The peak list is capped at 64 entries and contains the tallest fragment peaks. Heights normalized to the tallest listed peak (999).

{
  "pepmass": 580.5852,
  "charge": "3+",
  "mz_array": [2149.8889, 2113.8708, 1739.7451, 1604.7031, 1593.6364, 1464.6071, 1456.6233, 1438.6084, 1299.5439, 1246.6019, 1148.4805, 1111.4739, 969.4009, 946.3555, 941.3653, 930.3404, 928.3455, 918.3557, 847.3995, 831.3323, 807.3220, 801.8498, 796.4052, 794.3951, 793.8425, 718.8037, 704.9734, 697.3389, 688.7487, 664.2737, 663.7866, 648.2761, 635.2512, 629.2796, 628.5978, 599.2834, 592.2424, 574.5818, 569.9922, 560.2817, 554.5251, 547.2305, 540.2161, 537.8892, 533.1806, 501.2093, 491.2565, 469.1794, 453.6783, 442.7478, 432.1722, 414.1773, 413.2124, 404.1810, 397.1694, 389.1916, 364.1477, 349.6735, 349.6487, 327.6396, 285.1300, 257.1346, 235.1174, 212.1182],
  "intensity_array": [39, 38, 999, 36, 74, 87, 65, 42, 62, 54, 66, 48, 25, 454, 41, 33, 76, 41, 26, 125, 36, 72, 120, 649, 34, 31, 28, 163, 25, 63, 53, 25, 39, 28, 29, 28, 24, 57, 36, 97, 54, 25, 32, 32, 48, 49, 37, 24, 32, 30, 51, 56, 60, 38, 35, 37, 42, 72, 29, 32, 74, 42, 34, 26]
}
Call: HFESQSDDPHFHEK (confidence 99%)
Chemical formula: C76H102N22O26 | Matched intensity: 72% | Backbone bonds with an ion: 12 of 13 | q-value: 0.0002 | Source protein: Caspase-7 (CASP7, P55210) | Precursor neutral mass: 1738.734 Da
Annotated peaks:
413.2124,y3 +HEK
560.2817,y4 +F
697.3389,y5 +H
794.3951,y6 +P
1111.4739,y9 +SDD
663.7866,y11^2+ +SQ
801.8498,y13^2+ +FE
285.1300,b2 +HF
414.1773,b3 +E
501.2093,b4 +S
629.2796,b5 +Q
831.3323,b7 +SD
946.3555,b8 +D
664.2737,b11^2+ +PHF
1464.6071,b12 +H
1593.6364,b13 +E
389.1916,y6-17^2+
547.2305,y9-18^2+
1438.6084,y12-17
349.6487,b6-18^2+
928.3455,b8-18
257.1346,a2
918.3557,a8
574.5818,p-18^3+
1739.7451,p
235.1174,internal PH
364.1477,internal FES
432.1722,internal ESQS

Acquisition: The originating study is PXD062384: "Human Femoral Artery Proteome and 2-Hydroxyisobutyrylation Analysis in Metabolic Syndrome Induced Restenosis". The analysed material came from Homo sapiens. Proteins were cut into peptides with trypsin. The mass spectrometer used for acquisition was timsTOF Pro. Where isotope peaks gave a fragment's charge, it was converted to its singly charged m/z.